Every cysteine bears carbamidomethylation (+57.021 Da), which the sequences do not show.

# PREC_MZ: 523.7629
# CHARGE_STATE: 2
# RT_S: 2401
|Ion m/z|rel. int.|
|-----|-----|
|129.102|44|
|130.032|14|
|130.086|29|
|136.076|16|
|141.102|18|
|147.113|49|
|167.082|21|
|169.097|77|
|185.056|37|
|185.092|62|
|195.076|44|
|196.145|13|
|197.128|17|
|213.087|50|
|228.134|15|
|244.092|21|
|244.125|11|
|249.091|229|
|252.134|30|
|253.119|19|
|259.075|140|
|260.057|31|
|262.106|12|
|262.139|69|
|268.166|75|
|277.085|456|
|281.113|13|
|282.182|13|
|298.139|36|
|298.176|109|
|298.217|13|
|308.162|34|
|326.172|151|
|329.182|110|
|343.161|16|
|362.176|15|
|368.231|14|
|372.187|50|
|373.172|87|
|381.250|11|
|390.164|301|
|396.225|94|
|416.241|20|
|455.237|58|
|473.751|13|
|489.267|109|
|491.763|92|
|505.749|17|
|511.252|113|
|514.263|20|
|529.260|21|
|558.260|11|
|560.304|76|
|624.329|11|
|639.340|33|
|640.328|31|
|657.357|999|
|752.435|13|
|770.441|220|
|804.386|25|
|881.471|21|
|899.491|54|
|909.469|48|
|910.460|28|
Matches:
1. M[Oxidation]ELPAVQDK - high, 99%
PTMs: oxidation on M1 | Chemical formula: C44H75N11O16S | Calculated mass: 1045.5114 Da | Intensity explained: 76% | Backbone bonds with an ion: 7 of 8 | From protein: Uncharacterized protein (RvY_08067-1, A0A1D1V4G8) | Protein positions: 184-192 | Observed mass: 1045.511 Da
Fragment annotation: 129.102 (y1-H2O) | 130.086 (y1-NH3) | 141.102 (internal-PA-CO) | 147.113 (y1) | 169.097 (internal-PA) | 213.087 (b2-CH4SO) | 228.134 (internal-VQ) | 244.092 (internal-QD) | 249.091 (a2) | 259.075 (b2-H2O) | 262.139 (y2) | 268.166 (internal-PAV) | 277.085 (b2) | 282.182 (internal-LPA) | 326.172 (b3-CH4SO) | 329.182 (y6²⁺) | 343.161 (internal-VQD) | 362.176 (a3) | 372.187 (y3-H2O) | 373.172 (y3-NH3) | 381.250 (internal-LPAV) | 396.225 (internal-PAVQ) | 489.267 (y4) | 491.763 (precursor-CH4SO²⁺) | 511.252 (internal-PAVQD) | 558.260 (b5) | 560.304 (y5) | 640.328 (y6-NH3) | 657.357 (y6) | 752.435 (y7-H2O) | 770.441 (y7) | 881.471 (y8-H2O) | 899.491 (y8)

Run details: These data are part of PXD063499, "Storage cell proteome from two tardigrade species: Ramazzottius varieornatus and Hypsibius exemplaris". Species listed for the study: Ramazzottius varieornatus and Hypsibius exemplaris. The sample: material: storage cells; treatment: starved 48 h. The protease here was trypsin. The fragmentation method was HCD, and the measurements were made on Orbitrap Exploris 480.